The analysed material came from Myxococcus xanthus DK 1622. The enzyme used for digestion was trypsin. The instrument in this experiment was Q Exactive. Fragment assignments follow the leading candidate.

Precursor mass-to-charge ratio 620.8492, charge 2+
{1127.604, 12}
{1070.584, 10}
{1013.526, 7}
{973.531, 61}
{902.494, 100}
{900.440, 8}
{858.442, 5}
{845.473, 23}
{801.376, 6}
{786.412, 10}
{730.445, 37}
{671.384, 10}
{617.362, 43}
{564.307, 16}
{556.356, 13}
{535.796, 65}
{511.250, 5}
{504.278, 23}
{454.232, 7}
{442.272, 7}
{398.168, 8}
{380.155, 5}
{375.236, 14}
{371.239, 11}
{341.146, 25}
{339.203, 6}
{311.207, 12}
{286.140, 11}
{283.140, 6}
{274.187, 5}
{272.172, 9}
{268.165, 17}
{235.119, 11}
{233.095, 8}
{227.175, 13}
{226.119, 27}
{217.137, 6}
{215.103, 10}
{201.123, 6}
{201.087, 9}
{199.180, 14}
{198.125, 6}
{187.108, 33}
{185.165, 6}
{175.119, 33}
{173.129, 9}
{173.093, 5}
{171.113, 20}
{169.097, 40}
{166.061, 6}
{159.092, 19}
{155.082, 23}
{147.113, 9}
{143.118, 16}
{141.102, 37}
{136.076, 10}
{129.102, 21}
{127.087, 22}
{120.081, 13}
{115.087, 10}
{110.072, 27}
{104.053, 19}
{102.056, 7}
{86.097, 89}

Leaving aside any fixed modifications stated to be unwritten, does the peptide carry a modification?
Nope.

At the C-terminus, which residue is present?
R, that is, arginine.

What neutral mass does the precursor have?
It comes to 1239.684 Da, via (m/z − 1.00728) × 2.

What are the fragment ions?
175.119 (y1); 274.187 (y2); 375.236 (y3); 504.278 (y4); 617.362 (y5); 730.445 (y6); 845.473 (y7); 902.494 (y8); 973.531 (y9); 1070.584 (y10); 535.796 (y10 2+); 1127.604 (y11); 564.307 (y11 2+); 171.113 (b2); 268.165 (b3); 339.203 (b4); 511.250 (b6); 143.118 (a2); 311.207 (a4); 127.087 (internal GP-CO); 141.102 (internal PA-CO); 155.082 (internal GP); 169.097 (internal PA); 173.129 (internal TV-CO); 199.180 (internal II-CO); 201.123 (internal TV); 226.119 (internal GPA); 227.175 (internal II); 283.140 (internal GPAG); 286.140 (internal GDI); 341.146 (internal PAGD); 454.232 (internal PAGDI); 86.097 (imm L/I); 102.056 (imm E)

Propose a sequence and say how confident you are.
{"LGPAGDIIETVR": "99%"}

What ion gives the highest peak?
The ion y8 gives the peak at m/z 902.494; it corresponds to the last 8 residues (GDIIETVR), charge 1+.

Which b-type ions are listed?
b2, b3, b4 and b6.

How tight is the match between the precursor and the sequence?
By calculation the m/z is 620.8484, which means an error of +1.2 ppm.